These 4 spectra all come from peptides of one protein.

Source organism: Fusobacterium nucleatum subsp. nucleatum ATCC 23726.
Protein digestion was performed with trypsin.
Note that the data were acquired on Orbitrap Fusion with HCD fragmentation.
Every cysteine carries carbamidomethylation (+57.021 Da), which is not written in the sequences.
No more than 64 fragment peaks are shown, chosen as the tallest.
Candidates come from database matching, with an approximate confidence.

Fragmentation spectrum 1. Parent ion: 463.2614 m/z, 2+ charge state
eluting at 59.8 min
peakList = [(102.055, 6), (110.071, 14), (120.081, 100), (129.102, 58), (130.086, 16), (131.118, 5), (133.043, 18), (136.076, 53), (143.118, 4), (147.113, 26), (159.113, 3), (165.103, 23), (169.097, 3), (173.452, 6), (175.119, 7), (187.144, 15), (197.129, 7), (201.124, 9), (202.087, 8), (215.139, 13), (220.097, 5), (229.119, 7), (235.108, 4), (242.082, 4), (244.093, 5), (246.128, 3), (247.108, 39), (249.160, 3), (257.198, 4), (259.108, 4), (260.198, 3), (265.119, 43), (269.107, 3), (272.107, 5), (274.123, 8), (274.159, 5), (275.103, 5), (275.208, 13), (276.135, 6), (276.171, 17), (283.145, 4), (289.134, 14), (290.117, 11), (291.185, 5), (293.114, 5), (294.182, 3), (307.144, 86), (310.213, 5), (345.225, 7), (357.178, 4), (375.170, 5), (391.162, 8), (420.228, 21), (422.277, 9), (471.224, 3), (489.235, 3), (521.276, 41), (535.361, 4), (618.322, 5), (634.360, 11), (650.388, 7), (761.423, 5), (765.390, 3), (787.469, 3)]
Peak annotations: [(120.081, "Imm-F"), (129.102, "y1-H2O"), (130.086, "y1-NH3"), (147.113, "y1"), (257.198, "y2-H2O"), (259.108, "b2-NH3"), (275.208, "y2"), (276.135, "b2"), (357.178, "internal-QDI"), (391.162, "b3"), (422.277, "y3"), (535.361, "y4"), (650.388, "y5"), (761.423, "y6-NH3")]
Top candidate: FQDIFKK
P(correct): 0.98

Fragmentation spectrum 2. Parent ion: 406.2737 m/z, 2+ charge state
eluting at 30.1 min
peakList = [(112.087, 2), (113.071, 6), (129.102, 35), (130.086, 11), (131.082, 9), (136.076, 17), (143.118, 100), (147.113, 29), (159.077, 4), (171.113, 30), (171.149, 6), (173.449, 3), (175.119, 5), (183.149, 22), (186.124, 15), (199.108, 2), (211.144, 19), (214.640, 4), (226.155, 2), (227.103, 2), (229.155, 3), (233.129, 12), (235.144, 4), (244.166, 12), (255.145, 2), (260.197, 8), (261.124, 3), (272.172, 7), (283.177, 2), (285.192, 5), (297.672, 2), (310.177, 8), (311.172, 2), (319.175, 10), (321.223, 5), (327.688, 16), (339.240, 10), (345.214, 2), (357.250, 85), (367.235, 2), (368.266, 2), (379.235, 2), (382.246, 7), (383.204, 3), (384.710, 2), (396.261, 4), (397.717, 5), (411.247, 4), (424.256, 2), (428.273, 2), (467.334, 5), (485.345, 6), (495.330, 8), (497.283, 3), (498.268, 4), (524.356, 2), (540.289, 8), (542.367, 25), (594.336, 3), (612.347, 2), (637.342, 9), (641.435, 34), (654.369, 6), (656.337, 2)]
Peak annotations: [(129.102, "y1-H2O"), (130.086, "y1-NH3"), (143.118, "a2"), (147.113, "y1"), (171.113, "b2"), (183.149, "internal-PI-CO"), (186.124, "internal-GK"), (211.144, "internal-PI"), (226.155, "internal-KP"), (260.197, "y2"), (283.177, "internal-GKP"), (285.192, "internal-VGK"), (321.223, "y6++"), (339.240, "y3-H2O"), (357.250, "y3"), (382.246, "internal-VGKP"), (396.261, "internal-GKPI"), (467.334, "y4-H2O"), (485.345, "y4"), (542.367, "y5"), (641.435, "y6")]
Top candidate: AVVGKPIK
P(correct): 0.99

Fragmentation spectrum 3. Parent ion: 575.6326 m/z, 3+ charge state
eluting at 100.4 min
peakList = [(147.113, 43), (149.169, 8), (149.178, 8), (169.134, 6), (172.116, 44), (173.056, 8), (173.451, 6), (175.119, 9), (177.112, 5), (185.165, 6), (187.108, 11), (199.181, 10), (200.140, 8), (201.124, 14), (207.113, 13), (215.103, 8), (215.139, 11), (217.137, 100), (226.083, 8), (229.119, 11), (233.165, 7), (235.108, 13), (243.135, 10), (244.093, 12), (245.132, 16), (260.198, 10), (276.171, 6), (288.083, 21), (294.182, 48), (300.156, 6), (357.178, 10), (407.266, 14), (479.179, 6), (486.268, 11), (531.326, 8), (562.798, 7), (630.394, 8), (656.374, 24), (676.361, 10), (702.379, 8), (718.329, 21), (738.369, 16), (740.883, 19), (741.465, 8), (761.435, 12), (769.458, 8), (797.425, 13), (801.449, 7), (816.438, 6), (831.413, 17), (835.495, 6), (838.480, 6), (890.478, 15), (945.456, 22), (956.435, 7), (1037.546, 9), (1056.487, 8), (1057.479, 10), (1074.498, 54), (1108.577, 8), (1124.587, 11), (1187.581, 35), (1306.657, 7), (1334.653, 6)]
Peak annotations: [(147.113, "y1"), (217.137, "a2"), (245.132, "b2"), (276.171, "y2-H2O"), (294.182, "y2"), (357.178, "internal-LEN"), (407.266, "y3"), (562.798, "y9++"), (676.361, "y11++"), (740.883, "y12++"), (797.425, "y6"), (1124.587, "y9")]
Top candidate: MLENLGNRFQDIFK
P(correct): 0.99

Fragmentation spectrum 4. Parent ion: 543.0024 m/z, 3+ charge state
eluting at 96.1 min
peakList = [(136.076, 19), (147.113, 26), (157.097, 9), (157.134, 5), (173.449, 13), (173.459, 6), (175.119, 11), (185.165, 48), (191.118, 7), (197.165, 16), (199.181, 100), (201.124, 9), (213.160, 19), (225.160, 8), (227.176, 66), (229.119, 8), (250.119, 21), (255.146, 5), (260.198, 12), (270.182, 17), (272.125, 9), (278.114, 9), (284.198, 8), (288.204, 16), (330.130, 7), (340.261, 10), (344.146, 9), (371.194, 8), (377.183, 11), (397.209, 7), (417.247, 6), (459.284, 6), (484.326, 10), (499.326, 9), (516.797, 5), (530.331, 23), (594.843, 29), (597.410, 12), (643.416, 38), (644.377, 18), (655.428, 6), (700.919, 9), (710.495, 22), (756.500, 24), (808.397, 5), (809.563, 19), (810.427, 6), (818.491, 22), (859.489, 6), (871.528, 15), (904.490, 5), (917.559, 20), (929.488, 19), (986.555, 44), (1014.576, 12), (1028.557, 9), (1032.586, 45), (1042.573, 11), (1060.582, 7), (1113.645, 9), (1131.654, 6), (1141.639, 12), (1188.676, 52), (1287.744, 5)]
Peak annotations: [(136.076, "Imm-Y"), (147.113, "y1"), (157.097, "internal-VG"), (185.165, "internal-LV-CO"), (199.181, "a2"), (213.160, "internal-LV"), (227.176, "b2"), (260.198, "y2"), (270.182, "internal-LVG"), (272.125, "internal-GVD"), (340.261, "b3"), (371.194, "internal-VGVD"), (459.284, "y8++"), (499.326, "y5"), (516.797, "y9++"), (594.843, "y11++"), (644.377, "y12++"), (655.428, "y6"), (700.919, "y13++"), (818.491, "y7"), (917.559, "y8"), (1014.576, "y9-H2O"), (1032.586, "y9"), (1113.645, "y10-H2O"), (1131.654, "y10"), (1188.676, "y11"), (1287.744, "y12")]
Top candidate: LLLVGVDVYRPAAIK
P(correct): 0.99

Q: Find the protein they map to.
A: Signal recognition particle protein (ffh, D5RDD1).

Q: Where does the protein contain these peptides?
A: MLENLGNRFQDIFK (1-14), FQDIFKK (9-15), LLLVGVDVYRPAAIK (131-145), AVVGKPIK (263-270).

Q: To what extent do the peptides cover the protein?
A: 38/444 residues (9%).